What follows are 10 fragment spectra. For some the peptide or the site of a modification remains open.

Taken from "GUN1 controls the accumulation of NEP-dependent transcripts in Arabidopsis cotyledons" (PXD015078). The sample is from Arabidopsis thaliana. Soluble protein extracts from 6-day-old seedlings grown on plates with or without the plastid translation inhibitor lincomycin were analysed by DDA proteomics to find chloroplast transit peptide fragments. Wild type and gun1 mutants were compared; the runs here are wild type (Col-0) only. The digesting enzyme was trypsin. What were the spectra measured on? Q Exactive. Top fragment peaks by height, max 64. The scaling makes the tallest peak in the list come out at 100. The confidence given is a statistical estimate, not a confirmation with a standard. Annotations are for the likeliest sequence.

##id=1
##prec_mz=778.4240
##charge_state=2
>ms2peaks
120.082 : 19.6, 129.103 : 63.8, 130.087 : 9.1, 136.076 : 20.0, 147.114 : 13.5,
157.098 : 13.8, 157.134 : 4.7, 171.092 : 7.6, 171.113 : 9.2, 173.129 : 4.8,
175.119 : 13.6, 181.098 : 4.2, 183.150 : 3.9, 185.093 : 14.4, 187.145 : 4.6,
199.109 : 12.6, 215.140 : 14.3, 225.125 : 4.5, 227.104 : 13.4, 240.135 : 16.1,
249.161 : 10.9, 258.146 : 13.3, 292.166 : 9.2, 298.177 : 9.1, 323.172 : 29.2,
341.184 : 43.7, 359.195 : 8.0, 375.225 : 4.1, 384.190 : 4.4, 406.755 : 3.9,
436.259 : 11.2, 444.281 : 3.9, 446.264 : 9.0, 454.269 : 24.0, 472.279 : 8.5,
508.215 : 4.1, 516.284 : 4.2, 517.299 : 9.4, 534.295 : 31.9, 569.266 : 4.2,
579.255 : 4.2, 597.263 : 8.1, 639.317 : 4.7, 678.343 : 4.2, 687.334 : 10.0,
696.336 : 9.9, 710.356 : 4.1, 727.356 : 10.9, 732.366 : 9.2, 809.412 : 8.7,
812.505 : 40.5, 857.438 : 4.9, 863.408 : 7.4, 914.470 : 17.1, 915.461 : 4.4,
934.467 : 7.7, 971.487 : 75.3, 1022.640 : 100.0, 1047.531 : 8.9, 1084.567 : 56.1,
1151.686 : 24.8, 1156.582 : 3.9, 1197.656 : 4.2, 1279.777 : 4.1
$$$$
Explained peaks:
147.114 → y1 +K
375.225 → y3 +VE
446.264 → y4 +A
517.299 → y5 +A
857.438 → y9
914.470 → y10 +G
971.487 → y11 +G
1084.567 → y12 +I
1197.656 → y13 +I
157.098 → b2 +GV
258.146 → b3 +T
359.195 → b4 +T
472.279 → b5 +I
130.087 → y1-NH3
240.135 → b3-H2O
341.184 → b4-H2O
454.269 → b5-H2O
129.103 → a2
444.281 → a5
171.113 → internal-IG
187.145 → internal-TI-CO
215.140 → internal-TI
Candidates, best first:
  GVTTIIGGGD(-18.01)SVAAVEK (confidence 0.50)
  GVTTIIGGGDS(-18.01)VAAVEK (confidence 0.35)
The peaks do not settle the modification site.

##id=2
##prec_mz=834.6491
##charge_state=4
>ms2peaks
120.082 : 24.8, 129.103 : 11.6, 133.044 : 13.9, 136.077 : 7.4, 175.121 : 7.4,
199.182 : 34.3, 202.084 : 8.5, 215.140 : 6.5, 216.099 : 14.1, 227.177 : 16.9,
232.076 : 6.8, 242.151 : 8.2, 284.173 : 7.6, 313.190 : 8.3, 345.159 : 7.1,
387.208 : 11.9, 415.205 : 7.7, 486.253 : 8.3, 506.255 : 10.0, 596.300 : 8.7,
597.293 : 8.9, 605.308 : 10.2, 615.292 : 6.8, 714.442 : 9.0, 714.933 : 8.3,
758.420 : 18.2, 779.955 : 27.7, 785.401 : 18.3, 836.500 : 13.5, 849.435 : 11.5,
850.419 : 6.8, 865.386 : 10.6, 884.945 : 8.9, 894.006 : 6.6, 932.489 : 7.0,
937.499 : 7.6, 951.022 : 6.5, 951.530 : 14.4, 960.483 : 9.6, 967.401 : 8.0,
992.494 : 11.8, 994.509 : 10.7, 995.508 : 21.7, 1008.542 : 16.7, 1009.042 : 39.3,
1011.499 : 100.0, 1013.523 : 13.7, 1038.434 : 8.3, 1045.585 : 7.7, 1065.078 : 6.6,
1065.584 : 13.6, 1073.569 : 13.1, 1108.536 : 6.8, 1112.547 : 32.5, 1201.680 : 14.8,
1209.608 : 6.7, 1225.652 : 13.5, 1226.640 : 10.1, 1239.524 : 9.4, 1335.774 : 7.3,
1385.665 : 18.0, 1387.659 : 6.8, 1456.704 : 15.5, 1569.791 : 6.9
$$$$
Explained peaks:
284.173 → y2 +HK
486.253 → y4 +AM
615.292 → y5 +E
785.401 → y7 +GL
1011.499 → y9 +PE
506.255 → y9²⁺
1112.547 → y10 +T
1385.665 → y12 +C(+57.02)L
1456.704 → y13 +A
1569.791 → y14 +L
849.435 → y16²⁺ +GA
884.945 → y17²⁺ +A
992.494 → y19²⁺ +SQ
227.177 → b2 +II
387.208 → b3 +C(+57.02)
967.401 → b8
1038.434 → b9 +A
1239.524 → b11 +SN
129.103 → y1-H2O
597.293 → y5-H2O
199.182 → a2
202.084 → internal-SN
215.140 → internal-LT
216.099 → internal-SQ
232.076 → internal-AC(+57.02)
242.151 → internal-GAL
313.190 → internal-AGAL
345.159 → internal-LAC(+57.02)
120.082 → immonium F
133.044 → immonium C(cam)
Candidates, best first:
  IIC(+57.02)TC(+57.02)FN(+0.98)GASNISQAGALAC(+57.02)LTPEGLEAMHK (confidence 0.85)
Modifications: carbamidomethylation on C3, carbamidomethylation on C5, deamidation on N7 and carbamidomethylation on C20
Calculated mass: 3334.5454 Da

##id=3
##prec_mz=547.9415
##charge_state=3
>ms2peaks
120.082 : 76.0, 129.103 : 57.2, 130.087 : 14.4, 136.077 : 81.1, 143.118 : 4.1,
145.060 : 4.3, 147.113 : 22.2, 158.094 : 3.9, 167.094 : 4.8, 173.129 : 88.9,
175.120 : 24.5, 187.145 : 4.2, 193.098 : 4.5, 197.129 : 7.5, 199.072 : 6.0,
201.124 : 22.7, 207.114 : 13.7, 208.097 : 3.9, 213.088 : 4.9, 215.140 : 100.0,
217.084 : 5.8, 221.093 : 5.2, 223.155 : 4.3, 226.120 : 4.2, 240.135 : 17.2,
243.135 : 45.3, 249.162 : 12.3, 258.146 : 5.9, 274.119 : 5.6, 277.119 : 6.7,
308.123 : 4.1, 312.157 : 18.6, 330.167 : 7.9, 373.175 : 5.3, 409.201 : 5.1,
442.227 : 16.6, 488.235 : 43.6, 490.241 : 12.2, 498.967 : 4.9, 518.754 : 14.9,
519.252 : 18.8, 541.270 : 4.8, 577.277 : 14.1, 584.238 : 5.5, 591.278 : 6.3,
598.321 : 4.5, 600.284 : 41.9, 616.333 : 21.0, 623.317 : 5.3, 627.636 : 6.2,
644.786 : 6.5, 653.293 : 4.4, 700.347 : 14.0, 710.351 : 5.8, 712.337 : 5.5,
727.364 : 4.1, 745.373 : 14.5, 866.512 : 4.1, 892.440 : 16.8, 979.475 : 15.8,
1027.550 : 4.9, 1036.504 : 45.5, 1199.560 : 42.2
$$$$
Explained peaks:
147.113 → y1 +K
488.235 → y4 +PS(+27.99)E
616.333 → y5 +K
745.373 → y6 +E
892.440 → y7 +F
979.475 → y8 +S
490.241 → y8²⁺
1036.504 → y9 +G
518.754 → y9²⁺
1199.560 → y10 +Y
600.284 → y10²⁺
700.347 → y12²⁺ +SI
243.135 → b2 +LE
330.167 → b3 +S
129.103 → y1-H2O
130.087 → y1-NH3
258.146 → y2-H2O
373.175 → y3-H2O
598.321 → y5-H2O
727.364 → y6-H2O
591.278 → y10-H2O²⁺
312.157 → b3-H2O
215.140 → a2
145.060 → internal-GS
173.129 → internal-SI-CO
193.098 → internal-YG-CO
199.072 → internal-ES-H2O
201.124 → internal-SI
213.088 → internal-PS(+27.99)
217.084 → internal-ES
221.093 → internal-YG
277.119 → internal-FE
308.123 → internal-YGS
120.082 → immonium F
136.077 → immonium Y
519.252 → y9²⁺ iso1
Candidates, best first:
  LESIYGSFEKPS(+27.99)EK (confidence 0.90)
Modifications: formylation on S12
Calculated mass: 1640.7934 Da

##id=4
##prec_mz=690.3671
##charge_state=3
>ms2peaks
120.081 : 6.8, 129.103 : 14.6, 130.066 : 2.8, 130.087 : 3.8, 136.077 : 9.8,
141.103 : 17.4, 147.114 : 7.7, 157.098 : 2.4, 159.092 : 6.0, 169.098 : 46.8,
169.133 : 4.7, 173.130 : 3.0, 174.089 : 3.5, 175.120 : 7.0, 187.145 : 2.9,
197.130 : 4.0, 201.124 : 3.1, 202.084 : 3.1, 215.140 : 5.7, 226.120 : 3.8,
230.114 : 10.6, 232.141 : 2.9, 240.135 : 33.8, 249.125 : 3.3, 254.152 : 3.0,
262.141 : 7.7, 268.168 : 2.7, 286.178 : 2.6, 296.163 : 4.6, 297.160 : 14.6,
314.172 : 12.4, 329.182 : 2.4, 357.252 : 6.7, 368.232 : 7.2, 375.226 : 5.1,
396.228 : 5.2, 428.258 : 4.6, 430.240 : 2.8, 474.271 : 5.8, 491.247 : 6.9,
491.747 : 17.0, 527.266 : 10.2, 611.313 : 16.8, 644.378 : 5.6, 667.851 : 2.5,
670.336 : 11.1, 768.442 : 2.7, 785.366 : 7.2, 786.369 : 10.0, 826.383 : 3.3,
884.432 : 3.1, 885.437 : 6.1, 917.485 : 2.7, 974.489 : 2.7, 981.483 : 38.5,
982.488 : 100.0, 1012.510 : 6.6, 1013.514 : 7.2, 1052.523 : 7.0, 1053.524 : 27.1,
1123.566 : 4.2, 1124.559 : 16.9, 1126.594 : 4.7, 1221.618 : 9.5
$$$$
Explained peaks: nothing assigned
Candidates, best first: unassigned

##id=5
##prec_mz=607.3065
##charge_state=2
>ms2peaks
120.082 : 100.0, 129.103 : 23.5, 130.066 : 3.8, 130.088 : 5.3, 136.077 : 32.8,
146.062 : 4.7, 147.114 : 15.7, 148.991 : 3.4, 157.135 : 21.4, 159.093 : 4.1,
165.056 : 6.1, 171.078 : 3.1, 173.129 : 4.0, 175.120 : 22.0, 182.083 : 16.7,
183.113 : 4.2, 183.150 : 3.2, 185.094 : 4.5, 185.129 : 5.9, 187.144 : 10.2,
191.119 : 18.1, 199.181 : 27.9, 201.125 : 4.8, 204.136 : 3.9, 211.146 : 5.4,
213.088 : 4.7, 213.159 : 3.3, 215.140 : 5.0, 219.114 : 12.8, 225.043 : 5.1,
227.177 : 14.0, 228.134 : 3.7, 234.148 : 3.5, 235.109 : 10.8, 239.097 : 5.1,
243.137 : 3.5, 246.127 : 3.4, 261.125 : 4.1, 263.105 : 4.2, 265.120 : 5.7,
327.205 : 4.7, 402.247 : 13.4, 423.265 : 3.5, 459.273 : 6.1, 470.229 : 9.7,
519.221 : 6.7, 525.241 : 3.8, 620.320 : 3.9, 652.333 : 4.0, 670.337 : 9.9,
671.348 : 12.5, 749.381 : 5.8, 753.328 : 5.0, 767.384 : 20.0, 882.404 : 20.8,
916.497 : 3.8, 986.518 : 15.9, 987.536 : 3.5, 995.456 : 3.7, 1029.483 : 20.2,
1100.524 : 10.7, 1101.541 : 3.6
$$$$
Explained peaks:
175.120 → y1 +R
402.247 → y3 +NL
620.320 → y4 +W(+31.99)
767.384 → y5 +F
882.404 → y6 +D
1029.483 → y7 +F
1100.524 → y8 +A
185.129 → b2 +LA
157.135 → a2
120.082 → immonium F
159.093 → immonium W
Candidates, best first:
  LAFDFW(+31.99)NLR (confidence 0.90)
Modifications: dioxidation on W6
Calculated mass: 1212.5928 Da

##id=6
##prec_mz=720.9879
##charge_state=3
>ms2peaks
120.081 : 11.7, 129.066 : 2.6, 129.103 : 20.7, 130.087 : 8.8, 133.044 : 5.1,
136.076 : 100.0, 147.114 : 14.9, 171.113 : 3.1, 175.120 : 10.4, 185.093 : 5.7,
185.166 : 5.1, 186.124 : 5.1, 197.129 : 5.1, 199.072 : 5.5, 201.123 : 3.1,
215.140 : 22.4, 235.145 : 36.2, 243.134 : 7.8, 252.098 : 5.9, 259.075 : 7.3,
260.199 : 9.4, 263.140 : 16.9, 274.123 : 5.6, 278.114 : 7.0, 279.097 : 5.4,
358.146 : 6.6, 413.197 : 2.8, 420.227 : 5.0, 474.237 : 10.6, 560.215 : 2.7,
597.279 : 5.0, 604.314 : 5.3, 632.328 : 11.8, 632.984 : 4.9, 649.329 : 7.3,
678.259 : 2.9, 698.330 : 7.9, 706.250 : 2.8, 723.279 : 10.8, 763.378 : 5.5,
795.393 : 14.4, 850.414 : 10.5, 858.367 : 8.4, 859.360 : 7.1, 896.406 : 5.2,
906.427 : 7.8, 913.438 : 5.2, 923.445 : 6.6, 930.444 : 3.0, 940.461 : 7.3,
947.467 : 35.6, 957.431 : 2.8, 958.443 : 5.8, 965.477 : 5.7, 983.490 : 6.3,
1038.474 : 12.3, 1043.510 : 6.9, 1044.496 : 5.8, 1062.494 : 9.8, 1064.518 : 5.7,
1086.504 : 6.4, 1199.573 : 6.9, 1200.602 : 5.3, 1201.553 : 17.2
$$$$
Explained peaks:
147.114 → y1 +K
260.199 → y2 +L
420.227 → y3 +C(+57.02)
763.378 → y6 +NTQ
850.414 → y7 +S
947.467 → y8 +P
474.237 → y8²⁺
1062.494 → y9 +D
274.123 → b2 +IC(+57.02)
560.215 → b5 +N(+0.98)GN
723.279 → b6 +Y
129.103 → y1-H2O
130.087 → y1-NH3
930.444 → y8-NH3
706.250 → b6-NH3
133.044 → immonium C(cam)
136.076 → immonium Y
Candidates, best first:
  IC(+57.02)N(+0.98)GNYYNVDPSNTQC(+57.02)LK (confidence 0.80)
  IC(+57.02)NGN(+0.98)YYNVDPSNTQC(+57.02)LK (confidence 0.10)

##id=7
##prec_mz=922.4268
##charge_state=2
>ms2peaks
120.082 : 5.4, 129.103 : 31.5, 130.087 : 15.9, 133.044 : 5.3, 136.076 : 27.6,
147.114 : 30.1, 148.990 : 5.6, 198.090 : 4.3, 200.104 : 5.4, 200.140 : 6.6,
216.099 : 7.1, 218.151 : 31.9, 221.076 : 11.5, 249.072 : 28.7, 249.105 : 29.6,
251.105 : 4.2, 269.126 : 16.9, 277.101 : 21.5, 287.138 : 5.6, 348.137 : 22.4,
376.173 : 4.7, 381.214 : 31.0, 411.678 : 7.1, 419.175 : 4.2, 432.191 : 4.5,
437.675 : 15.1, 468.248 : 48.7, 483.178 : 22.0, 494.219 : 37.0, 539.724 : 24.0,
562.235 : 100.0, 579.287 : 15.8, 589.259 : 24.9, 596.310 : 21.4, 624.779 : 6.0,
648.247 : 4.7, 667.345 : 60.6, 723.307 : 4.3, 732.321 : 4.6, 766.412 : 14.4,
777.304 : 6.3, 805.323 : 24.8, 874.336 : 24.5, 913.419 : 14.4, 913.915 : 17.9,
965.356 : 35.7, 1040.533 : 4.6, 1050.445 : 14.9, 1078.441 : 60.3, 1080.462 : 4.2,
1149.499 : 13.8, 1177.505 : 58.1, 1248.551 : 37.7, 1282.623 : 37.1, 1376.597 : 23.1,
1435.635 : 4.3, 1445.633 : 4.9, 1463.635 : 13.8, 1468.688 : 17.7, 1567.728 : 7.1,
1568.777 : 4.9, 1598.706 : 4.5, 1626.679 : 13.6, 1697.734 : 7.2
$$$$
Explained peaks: nothing assigned
Candidates, best first: no confident match

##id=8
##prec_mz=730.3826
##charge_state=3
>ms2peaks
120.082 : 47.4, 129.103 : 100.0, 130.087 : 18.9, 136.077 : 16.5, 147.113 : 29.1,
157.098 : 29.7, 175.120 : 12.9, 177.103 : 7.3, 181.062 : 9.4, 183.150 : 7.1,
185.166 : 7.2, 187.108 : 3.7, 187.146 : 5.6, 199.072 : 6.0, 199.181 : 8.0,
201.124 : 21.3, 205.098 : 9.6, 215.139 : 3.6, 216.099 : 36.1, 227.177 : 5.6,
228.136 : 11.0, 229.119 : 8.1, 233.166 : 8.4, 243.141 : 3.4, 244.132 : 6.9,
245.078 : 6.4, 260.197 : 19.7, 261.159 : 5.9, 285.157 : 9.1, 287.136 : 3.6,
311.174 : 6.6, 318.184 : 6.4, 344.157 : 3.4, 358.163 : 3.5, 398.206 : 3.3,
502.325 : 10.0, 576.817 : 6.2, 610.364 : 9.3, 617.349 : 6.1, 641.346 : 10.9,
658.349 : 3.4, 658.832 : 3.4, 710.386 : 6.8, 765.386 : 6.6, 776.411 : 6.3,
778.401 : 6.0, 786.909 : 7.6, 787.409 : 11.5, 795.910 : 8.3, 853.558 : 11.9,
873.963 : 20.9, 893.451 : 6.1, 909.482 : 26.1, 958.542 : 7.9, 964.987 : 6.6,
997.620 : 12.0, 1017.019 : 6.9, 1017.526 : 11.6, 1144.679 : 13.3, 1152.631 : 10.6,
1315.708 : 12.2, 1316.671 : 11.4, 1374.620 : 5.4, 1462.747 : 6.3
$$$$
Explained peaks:
147.113 → y1 +K
260.197 → y2 +I
187.146 → y3²⁺ +L
502.325 → y4 +E
617.349 → y5 +D
958.542 → y8 +DLI
1152.631 → y9 +H(+57.02)
576.817 → y9²⁺
1315.708 → y10 +Y
658.349 → y10²⁺
1462.747 → y11 +F
795.910 → y12²⁺ +Q
873.963 → y14²⁺ +GV
909.482 → y15²⁺ +A
1017.019 → y17²⁺ +SQ
157.098 → b2 +GV
244.132 → b3 +S
786.909 → b14²⁺
130.087 → y1-NH3
787.409 → y12-NH3²⁺
964.987 → y16-NH3²⁺
129.103 → a2
187.108 → internal-VS
199.181 → internal-LI-CO
201.124 → internal-DL-CO
216.099 → internal-SQ
227.177 → internal-LI
228.136 → internal-VQ
229.119 → internal-DL
245.078 → internal-DE
285.157 → internal-GVQ
287.136 → internal-SQA
344.157 → internal-SQAG
358.163 → internal-IDE
120.082 → immonium F
136.077 → immonium Y
1017.526 → y17²⁺ iso1
Candidates, best first:
  GVSQAGVQFYH(+57.02)DLIDELIK (confidence 0.75)

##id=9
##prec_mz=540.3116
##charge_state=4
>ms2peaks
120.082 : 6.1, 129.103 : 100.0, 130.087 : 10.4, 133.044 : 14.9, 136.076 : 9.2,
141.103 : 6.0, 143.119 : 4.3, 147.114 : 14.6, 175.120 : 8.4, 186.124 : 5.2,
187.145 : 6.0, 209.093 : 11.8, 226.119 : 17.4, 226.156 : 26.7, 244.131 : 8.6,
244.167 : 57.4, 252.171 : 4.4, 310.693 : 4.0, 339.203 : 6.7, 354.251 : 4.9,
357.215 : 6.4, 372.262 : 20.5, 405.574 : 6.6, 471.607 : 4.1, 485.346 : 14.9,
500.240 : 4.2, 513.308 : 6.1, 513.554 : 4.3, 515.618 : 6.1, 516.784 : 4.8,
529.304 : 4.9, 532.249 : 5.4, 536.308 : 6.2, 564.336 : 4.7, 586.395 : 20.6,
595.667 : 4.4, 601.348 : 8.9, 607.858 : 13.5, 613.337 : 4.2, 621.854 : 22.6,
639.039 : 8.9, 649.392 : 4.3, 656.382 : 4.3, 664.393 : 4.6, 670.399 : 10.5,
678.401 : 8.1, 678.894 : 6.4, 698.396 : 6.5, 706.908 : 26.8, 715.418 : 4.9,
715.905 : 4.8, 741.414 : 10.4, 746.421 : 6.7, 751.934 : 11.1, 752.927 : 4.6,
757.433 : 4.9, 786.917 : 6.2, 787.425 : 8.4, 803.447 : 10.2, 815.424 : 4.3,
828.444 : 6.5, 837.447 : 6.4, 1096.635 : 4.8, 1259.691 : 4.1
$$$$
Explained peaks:
147.114 → y1 +K
244.167 → y2 +P
372.262 → y3 +K
485.346 → y4 +I
586.395 → y5 +T
746.421 → y6 +C(+57.02)
803.447 → y7 +G
670.399 → y12²⁺
751.934 → y13²⁺ +Y
601.348 → y15³⁺ +NK(+57.02)
639.039 → y16³⁺ +L
244.131 → b2 +DK
357.215 → b3 +L
656.382 → b5 +NK(+57.02)
516.784 → b8²⁺ +YGR
621.854 → b10²⁺ +PL
678.401 → b11²⁺ +L
706.908 → b12²⁺ +G
471.607 → b12³⁺
786.917 → b13²⁺ +C(+57.02)
837.447 → b14²⁺ +T
129.103 → y1-H2O
130.087 → y1-NH3
226.156 → y2-H2O
354.251 → y3-H2O
226.119 → b2-H2O
339.203 → b3-H2O
613.337 → b10-NH3²⁺
698.396 → b12-NH3²⁺
828.444 → b14-H2O²⁺
133.044 → immonium C(cam)
136.076 → immonium Y
787.425 → b13²⁺ iso1
Candidates, best first:
  DKLNK(+57.02)YGRPLLGC(+57.02)TIKPK (confidence 0.75)

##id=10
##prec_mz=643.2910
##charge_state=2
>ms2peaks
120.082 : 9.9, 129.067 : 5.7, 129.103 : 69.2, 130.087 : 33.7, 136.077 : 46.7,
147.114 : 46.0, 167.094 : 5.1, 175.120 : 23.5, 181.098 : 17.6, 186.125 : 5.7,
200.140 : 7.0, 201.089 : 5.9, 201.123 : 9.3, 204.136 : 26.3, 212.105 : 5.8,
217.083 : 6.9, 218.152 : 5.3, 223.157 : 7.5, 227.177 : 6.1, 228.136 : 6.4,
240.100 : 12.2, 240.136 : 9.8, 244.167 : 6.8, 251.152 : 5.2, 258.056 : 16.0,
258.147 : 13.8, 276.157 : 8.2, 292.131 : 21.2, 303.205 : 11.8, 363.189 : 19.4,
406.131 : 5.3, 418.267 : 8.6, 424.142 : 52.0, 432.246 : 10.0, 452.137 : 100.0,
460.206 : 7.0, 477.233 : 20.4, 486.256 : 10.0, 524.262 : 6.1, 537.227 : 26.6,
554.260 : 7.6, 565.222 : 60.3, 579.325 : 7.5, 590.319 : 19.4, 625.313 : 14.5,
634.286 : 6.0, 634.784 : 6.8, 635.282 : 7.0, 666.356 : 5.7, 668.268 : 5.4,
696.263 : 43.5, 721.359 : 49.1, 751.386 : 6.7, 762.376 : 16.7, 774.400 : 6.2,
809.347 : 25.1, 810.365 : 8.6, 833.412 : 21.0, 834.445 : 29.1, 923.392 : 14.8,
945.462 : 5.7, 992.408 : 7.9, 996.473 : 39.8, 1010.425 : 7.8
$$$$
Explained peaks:
147.114 → y1 +K
276.157 → y2 +E
363.189 → y3 +S
477.233 → y4 +N
590.319 → y5 +L
721.359 → y6 +M
834.445 → y7 +I
486.256 → y8²⁺ +H
258.056 → b2 +C(+57.02)N(-17.03)
452.137 → b4 +GH
565.222 → b5 +I
696.263 → b6 +M
809.347 → b7 +L
923.392 → b8 +N
1010.425 → b9 +S
129.103 → y1-H2O
130.087 → y1-NH3
258.147 → y2-H2O
460.206 → y4-NH3
992.408 → b9-H2O
424.142 → a4
537.227 → a5
668.268 → a6
634.286 → p-H2O²⁺
200.140 → internal-LN-CO
217.083 → internal-SE
223.157 → internal-HI-CO
228.136 → internal-LN
251.152 → internal-HI
634.784 → p-H2O²⁺ iso1
635.282 → p-H2O²⁺ iso2
Candidates, best first:
  C(+57.02)N(-17.03)GHIMLNSEK (confidence 0.75)